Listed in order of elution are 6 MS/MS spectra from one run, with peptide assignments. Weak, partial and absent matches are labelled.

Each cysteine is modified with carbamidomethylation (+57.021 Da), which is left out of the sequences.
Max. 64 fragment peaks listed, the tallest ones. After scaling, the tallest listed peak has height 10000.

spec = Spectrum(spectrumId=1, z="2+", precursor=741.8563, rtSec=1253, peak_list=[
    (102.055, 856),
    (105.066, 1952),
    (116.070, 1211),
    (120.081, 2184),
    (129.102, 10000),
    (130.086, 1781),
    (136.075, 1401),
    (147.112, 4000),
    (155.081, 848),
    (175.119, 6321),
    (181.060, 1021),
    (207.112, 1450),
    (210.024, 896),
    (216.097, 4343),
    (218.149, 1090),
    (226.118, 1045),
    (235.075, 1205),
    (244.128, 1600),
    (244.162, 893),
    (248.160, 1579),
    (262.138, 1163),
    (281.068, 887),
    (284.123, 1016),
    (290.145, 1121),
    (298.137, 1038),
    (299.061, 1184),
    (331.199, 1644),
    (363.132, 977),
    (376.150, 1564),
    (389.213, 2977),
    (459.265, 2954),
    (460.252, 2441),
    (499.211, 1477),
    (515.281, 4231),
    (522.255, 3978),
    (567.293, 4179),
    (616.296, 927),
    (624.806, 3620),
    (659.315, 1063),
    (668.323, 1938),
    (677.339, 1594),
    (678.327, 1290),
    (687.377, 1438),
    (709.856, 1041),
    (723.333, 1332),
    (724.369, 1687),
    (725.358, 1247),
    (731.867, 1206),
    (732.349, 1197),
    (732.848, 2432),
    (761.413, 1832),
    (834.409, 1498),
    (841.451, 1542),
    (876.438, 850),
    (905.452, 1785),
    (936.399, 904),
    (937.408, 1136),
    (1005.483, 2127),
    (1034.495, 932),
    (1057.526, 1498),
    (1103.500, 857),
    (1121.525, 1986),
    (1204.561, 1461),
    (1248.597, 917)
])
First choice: FSN[+0.9840]KEDLRDETK
Reliability: 0.99
Modified residues: deamidation on N3 | Share of listed intensity explained: 35% | Observed mass: 1481.698 Da
Ion assignments: 147.112 = y1, 248.160 = y2, 761.413 = y6, 876.438 = y7, 1005.483 = y8, 567.293 = y9²⁺, 1248.597 = y10, 624.806 = y10²⁺, 668.323 = y11²⁺, 129.102 = y1-H2O, 130.086 = y1-NH3, 616.296 = y10-NH3²⁺, 659.315 = y11-H2O²⁺, 207.112 = a2, 732.848 = precursor-H2O²⁺, 102.055 = imm. E, 120.081 = imm. F

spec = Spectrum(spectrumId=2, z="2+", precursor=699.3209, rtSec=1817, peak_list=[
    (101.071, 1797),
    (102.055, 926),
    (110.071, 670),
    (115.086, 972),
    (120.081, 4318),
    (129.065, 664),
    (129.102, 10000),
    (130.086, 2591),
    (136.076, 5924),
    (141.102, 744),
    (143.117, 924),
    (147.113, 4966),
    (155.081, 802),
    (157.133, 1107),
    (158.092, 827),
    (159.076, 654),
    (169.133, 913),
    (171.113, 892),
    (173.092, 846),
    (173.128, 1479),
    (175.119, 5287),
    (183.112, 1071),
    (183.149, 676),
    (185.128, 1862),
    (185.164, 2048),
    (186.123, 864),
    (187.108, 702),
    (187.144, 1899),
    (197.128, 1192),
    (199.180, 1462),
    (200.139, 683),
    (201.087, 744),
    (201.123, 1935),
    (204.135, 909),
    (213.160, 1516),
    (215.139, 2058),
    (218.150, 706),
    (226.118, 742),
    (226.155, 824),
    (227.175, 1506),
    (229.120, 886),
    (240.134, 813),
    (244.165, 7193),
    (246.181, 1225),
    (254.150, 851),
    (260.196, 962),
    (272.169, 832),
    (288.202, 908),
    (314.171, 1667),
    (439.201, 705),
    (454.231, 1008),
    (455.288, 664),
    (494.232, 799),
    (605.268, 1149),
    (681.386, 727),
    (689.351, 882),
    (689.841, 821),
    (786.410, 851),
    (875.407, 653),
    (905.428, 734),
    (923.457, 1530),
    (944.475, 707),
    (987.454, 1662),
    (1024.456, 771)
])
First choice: ITFCAGAAPSGCGK selected as M+1
Reliability: 0.70
Observed mass: 1396.627 Da (M+1 peak)
Ion assignments: 147.113 = y1, 204.135 = y2, 605.268 = y6, 875.407 = y10, 215.139 = b2, 129.102 = y1-H2O, 130.086 = y1-NH3, 186.123 = y2-H2O, 187.108 = y2-NH3, 197.128 = b2-H2O, 187.144 = a2, 240.134 = internal AAP, 120.081 = imm. F

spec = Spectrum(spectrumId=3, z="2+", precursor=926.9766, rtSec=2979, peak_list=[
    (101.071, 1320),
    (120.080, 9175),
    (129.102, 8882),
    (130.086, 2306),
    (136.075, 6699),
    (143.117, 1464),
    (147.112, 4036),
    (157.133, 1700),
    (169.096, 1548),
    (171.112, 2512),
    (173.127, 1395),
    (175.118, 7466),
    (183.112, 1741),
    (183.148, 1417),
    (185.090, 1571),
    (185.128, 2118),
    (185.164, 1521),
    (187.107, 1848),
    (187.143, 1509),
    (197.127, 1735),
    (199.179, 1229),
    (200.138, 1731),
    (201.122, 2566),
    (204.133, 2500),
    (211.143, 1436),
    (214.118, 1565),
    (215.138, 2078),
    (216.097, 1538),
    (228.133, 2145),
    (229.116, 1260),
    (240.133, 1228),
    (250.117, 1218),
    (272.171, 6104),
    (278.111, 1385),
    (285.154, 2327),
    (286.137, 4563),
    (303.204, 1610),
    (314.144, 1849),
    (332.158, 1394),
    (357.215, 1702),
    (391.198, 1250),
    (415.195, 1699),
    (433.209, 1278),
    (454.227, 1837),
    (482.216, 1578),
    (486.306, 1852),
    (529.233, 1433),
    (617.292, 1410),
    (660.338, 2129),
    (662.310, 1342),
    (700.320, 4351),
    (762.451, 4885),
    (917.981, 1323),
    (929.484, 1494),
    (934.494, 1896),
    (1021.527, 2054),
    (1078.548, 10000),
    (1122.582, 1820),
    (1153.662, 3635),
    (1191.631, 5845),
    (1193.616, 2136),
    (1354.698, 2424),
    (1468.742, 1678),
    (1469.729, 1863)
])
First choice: IGN[+0.9840]VNYLGSGDYITIPR
Reliability: 0.95
Runners-up: IGNVN[+0.9840]YLGSGDYITIPR (confidence 0.05)
Modified residues: deamidation on N3 | Share of listed intensity explained: 38% | Observed mass: 1851.939 Da
Ion assignments, assuming the first: 175.118 = y1, 272.171 = y2, 486.306 = y4, 762.451 = y6, 934.494 = y8, 1021.527 = y9, 1078.548 = y10, 1191.631 = y11, 1354.698 = y12, 1468.742 = y13, 171.112 = b2, 286.137 = b3, 662.310 = b6, 143.117 = a2, 391.198 = internal NYL, 136.075 = imm. Y

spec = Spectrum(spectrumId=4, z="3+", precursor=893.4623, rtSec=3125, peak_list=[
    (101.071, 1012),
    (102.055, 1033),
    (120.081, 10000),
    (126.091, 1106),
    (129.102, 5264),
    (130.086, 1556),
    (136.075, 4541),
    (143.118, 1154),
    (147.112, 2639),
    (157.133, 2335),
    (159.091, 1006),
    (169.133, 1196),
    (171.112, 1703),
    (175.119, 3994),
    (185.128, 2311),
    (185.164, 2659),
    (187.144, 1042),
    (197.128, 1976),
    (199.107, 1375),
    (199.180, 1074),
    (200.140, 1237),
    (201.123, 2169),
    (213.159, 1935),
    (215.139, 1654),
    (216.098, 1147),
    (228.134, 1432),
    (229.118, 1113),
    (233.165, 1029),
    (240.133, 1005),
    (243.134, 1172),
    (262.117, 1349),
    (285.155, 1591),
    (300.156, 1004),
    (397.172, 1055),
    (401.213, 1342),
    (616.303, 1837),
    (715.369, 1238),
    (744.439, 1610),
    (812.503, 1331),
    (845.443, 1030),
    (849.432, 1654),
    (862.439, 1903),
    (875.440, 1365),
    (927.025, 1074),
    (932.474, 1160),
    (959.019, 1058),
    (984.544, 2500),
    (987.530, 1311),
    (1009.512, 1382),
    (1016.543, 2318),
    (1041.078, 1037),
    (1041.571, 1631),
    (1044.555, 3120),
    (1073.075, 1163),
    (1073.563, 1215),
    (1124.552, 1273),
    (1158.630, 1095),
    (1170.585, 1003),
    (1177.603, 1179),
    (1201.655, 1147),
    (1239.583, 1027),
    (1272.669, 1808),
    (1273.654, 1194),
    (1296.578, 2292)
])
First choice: ALTDKIGDKVQIVGDDFFVTNPER selected as M+1
Reliability: 0.80
Runners-up: ALTDKIGDKVQ[+0.9840]IVGDDFFVTNPER (confidence 0.10)
Observed mass: 2677.365 Da (M+1 peak)
Ion assignments, assuming the first: 175.119 = y1, 401.213 = y3, 616.303 = y5, 715.369 = y6, 862.439 = y7, 1009.512 = y8, 1124.552 = y9, 1239.583 = y10, 1296.578 = y11, 932.474 = y16²⁺, 185.128 = b2, 1073.075 = b20-H2O²⁺, 1073.563 = b20-NH3²⁺, 157.133 = a2, 101.071 = imm. Q, 102.055 = imm. E, 120.081 = imm. F

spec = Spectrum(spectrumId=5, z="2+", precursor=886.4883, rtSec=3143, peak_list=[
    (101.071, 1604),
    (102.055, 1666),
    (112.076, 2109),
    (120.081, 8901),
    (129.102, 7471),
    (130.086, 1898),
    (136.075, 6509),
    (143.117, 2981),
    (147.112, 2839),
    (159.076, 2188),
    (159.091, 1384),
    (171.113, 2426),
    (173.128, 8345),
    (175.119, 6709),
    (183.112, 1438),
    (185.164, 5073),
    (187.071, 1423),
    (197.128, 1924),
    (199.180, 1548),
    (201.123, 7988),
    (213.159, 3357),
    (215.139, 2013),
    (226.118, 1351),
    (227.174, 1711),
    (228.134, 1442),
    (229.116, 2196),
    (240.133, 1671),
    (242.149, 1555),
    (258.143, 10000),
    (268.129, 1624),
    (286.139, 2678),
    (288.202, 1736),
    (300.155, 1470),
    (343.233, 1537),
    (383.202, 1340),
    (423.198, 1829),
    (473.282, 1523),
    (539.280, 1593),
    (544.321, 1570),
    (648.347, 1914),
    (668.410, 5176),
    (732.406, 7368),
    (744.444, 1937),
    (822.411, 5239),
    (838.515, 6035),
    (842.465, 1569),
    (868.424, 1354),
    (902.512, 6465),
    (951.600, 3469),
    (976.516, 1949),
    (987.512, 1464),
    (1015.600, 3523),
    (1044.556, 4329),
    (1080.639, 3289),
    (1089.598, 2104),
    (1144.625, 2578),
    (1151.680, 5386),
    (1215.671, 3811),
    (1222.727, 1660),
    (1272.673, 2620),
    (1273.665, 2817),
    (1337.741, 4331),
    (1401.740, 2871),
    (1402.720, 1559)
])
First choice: TVGIN[+0.9840]AAEIGLPVITM[+15.9949]R
Reliability: 0.95
Modified residues: deamidation on N5 and oxidation on M16 | Share of listed intensity explained: 49% | Observed mass: 1770.962 Da
Ion assignments: 175.119 = y1, 423.198 = y3, 732.406 = y6, 902.512 = y8, 1015.600 = y9, 1144.625 = y10, 1215.671 = y11, 1401.740 = y13, 201.123 = b2, 258.143 = b3, 668.410 = y6-CH4SO, 838.515 = y8-CH4SO, 951.600 = y9-CH4SO, 1080.639 = y10-CH4SO, 1151.680 = y11-CH4SO, 1337.741 = y13-CH4SO, 183.112 = b2-H2O, 240.133 = b3-H2O, 539.280 = b6-H2O, 173.128 = a2, 286.139 = internal GIN[+0.9840], 300.155 = internal IN[+0.9840]A, 102.055 = imm. E

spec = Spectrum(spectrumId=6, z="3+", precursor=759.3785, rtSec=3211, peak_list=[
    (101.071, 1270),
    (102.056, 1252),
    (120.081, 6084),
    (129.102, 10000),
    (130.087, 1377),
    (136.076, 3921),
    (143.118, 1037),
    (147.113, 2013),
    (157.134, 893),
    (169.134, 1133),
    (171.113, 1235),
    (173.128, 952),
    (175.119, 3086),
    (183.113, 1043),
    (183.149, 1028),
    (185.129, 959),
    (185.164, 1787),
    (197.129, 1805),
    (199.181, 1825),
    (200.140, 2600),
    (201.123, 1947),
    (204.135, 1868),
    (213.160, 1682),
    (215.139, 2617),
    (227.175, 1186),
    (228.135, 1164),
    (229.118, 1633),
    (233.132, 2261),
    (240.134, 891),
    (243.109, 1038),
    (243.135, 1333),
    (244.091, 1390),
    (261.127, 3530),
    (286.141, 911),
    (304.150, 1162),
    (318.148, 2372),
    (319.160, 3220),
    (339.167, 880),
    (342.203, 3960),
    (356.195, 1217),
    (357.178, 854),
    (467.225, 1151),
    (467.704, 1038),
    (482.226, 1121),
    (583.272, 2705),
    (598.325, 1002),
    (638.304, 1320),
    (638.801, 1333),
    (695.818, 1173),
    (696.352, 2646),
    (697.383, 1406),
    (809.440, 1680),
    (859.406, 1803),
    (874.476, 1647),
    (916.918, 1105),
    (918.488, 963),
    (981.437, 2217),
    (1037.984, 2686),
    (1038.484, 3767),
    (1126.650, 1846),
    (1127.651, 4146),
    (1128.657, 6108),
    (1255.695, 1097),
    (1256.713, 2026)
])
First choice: AKLEDLVDDLIDRCEGPCR selected as M+2
Reliability: 0.90
Modified residues: only the fixed ones | Share of listed intensity explained: 19% | Observed mass: 2275.114 Da (M+2 peak)
Ion assignments: 175.119 = y1, 467.704 = y7²⁺, 638.304 = y10²⁺, 695.818 = y11²⁺, 859.406 = y14²⁺, 916.918 = y15²⁺, 981.437 = y16²⁺, 1037.984 = y17²⁺, 200.140 = b2, 183.113 = b2-NH3, 102.056 = imm. E, 638.801 = y10²⁺+i, 1038.484 = y17²⁺+i

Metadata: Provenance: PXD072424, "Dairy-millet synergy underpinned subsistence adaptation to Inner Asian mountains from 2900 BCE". Palaeoproteomic analysis of archaeological human dental calculus from a long-used mountain cemetery, spanning about 3000 BCE to 1400 CE. It traces dairy consumption, including the milk species, over time alongside isotope evidence for millet consumption. Each run is calculus from one individual, with one individual injected twice. Experimental condition: organism: Homo sapiens; material: dental calculus; extract: EDTA demineralization, FASP tryptic digest. The digest was prepared with trypsin. Mass spectrometer: Q Exactive HF.